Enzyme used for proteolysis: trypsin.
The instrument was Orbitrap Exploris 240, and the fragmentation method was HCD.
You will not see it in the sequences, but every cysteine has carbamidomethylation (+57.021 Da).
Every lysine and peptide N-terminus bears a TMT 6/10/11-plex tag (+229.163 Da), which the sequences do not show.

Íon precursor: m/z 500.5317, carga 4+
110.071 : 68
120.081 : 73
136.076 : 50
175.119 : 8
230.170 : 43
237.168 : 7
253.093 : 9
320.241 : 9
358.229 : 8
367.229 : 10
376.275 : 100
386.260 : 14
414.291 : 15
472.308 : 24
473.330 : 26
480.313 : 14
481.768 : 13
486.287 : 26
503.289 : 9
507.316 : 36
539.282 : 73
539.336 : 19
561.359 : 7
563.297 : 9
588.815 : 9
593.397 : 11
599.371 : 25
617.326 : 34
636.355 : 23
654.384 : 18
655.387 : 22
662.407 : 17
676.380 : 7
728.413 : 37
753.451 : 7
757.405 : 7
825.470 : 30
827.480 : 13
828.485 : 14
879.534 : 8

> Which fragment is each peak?
376.275: y1 | 120.081: immonium F | 539.282: b7++ | 110.071: immonium H | 136.076: immonium Y | 230.170: whole tag | 617.326: b9++ | 825.470: b5 | 636.355: y3-NH3 | 539.336: y2 | 662.407: b4 | 414.291: b2 | 481.768: b6++ | 253.093: HD internal | 588.815: b8++ | 561.359: b3

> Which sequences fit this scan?
AIFTYHDVGLNYK
Estimated probability: 0.99
Competing matches: none found